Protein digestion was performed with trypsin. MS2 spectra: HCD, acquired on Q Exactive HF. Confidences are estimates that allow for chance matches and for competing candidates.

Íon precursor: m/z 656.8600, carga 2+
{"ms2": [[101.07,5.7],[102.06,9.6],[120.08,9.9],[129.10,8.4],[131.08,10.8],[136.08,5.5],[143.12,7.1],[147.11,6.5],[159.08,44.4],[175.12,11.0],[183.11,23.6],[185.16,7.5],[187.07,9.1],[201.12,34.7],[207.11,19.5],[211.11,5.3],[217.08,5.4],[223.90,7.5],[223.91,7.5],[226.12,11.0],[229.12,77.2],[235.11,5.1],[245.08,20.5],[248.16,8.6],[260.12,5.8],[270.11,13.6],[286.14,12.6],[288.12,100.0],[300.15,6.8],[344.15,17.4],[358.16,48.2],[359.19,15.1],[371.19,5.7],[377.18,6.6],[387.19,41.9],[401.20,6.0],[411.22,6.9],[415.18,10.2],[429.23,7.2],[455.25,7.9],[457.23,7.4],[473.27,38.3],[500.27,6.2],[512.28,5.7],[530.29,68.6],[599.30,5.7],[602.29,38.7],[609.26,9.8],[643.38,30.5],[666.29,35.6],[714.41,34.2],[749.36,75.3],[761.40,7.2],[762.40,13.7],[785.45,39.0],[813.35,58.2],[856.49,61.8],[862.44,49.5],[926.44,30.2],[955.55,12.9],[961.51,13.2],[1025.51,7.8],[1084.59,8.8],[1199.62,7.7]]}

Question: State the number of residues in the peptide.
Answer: The peptide is 13 residues long.

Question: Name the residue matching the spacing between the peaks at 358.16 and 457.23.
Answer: Gap 99.07: valine (V), residue mass 99.07.

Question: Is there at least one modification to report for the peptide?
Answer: Nope.

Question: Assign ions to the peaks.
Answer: y1 (147.11) | y2 (248.16) | y4 (473.27) | y5 (530.29) | y6 (643.38) | y7 (714.41) | y8 (785.45) | y9 (856.49) | y10 (955.55) | y11 (1084.59) | y12 (1199.62) | b2 (229.12) | b3 (358.16) | b4 (457.23) | b6 (599.30) | y1-H2O (129.10) | y3-NH3 (359.19) | y5-H2O (512.28) | b2-H2O (211.11) | a2 (201.12) | a4 (429.23) | internal EVA (300.15) | internal DEV (344.15) | internal EVAA (371.19) | internal DEVA (415.18) | immonium Q (101.07) | immonium E (102.06)

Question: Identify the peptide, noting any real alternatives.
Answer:
#1 LDEVAAAIGPQTK - 99%

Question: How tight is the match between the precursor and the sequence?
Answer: m/z (calc) = 656.8590; error = +1.5 ppm.

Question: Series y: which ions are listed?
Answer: y1, y2, y4, y5, y6, y7, y8, y9, y10, y11 and y12.

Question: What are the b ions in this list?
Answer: b2, b3, b4 and b6.

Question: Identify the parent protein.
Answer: Cystathionine beta-lyase, chloroplastic (At3g57050, P53780, Arabidopsis thaliana), residues 207 to 219 (shared; other genes: 4).